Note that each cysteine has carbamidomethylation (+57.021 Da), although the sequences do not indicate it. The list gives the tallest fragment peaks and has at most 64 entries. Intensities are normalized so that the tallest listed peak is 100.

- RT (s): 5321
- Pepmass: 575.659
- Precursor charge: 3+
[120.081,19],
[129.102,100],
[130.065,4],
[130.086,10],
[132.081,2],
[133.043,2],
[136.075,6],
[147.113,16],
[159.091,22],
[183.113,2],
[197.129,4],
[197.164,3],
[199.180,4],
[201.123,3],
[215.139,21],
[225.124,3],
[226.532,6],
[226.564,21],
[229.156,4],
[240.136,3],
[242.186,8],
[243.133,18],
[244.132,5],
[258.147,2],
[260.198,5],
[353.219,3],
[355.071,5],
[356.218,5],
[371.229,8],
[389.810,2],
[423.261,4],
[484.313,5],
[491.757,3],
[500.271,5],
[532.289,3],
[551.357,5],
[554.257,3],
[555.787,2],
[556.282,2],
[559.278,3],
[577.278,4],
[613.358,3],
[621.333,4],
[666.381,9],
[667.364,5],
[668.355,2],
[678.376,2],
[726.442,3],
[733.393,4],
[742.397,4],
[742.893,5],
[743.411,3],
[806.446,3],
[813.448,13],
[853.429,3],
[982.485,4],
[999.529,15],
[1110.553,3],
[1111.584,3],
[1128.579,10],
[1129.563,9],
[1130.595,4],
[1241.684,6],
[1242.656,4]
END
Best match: LKEIIEWFDKYLK - uncertain; LKEILEWFDKYLK - uncertain
I/L variants: identical fragment masses.
Interpreted peaks, taking the likeliest candidate:
imm F	120.081
y1-H2O	129.102
y1-NH3	130.086
imm Y	136.075
y1	147.113
imm W	159.091
internal EI-CO	215.139
internal EI-H2O	225.124
internal KE-H2O	240.136
b2	242.186
internal EI	243.133
internal DK	244.132
internal KE	258.147
y2	260.198
b3-H2O	353.219
internal EII	356.218
b3	371.229
y3	423.261
b4	484.313
y7-NH3²⁺	491.757
y7²⁺	500.271
y4	551.357
y8-H2O²⁺	555.787
y8-NH3²⁺	556.282
internal WFDK	577.278
y9²⁺	621.333
y5	666.381
b6	726.442
b11²⁺	733.393
y11²⁺	742.397
y11²⁺ 13C	742.893
y12²⁺	806.446
y6	813.448
y7	999.529
y8-H2O	1110.553
y8	1128.579

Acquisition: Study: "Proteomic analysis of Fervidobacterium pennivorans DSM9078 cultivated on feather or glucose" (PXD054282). Sample: Fervidobacterium pennivorans DSM 9078. The study asks which enzymes the thermophilic anaerobe Fervidobacterium pennivorans DSM 9078 uses to degrade chicken feather keratin. Cells were grown with feather or glucose as the sole carbon source, and both the cellular proteome and the exoproteome were analysed by label-free shotgun proteomics. Sample conditions: strain: DSM 9078; genome: CP003260. Enzyme: trypsin. Measurements were performed with Orbitrap Exploris 480 as the instrument.